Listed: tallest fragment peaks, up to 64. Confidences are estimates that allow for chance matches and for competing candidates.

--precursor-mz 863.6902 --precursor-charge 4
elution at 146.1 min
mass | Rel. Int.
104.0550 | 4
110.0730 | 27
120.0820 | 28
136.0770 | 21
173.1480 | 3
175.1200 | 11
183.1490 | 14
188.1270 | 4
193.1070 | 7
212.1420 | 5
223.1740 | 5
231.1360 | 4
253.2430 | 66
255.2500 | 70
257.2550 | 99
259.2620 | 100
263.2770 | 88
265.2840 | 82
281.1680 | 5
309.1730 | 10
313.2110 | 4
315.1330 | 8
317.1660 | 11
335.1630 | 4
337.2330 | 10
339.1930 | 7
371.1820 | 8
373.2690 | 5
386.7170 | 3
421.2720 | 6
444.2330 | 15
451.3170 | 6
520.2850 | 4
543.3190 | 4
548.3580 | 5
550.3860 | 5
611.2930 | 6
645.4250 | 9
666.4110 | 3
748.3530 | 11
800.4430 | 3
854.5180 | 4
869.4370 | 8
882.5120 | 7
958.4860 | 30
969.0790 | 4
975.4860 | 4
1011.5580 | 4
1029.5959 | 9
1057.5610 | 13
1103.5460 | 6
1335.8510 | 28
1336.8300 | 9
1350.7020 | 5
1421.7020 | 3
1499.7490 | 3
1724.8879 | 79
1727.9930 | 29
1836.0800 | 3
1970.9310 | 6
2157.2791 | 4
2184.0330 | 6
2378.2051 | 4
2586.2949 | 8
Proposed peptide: [TMTpro]-THTQDAVPLTLGQEFSGYVQQVHYAMAR, fairly confident, 90%
Calculated monoisotopic mass: 3450.7315 Da
Precursor mass error: +0.1 ppm
Share of listed intensity explained: 19%
Bond coverage: 11 of 27
Fragment assignments: imm(M) (104.0550), imm(H) (110.0730), imm(F) (120.0820), imm(Y) (136.0770), y1 (175.1200), b4++ (386.7170), b5++ (444.2330), b7-H2O++ (520.2850), b2 (543.3190), y5 (611.2930), y6 (748.3530), b5-H2O (869.4370), b6 (958.4860), y8 (975.4860), b7 (1057.5610), y9 (1103.5460), y17 (1970.9310), y21-NH3 (2378.2051)

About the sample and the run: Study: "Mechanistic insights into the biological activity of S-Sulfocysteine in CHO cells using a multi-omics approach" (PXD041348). Biological source: Cricetulus griseus. Experimental condition: run type: fraction series; strain: CHO-K1 GS; material: cells; extract: tryptic peptides, high pH reversed-phase fraction; fraction: fraction 4. Enzyme used for proteolysis: trypsin. MS instrument: timsTOF Pro.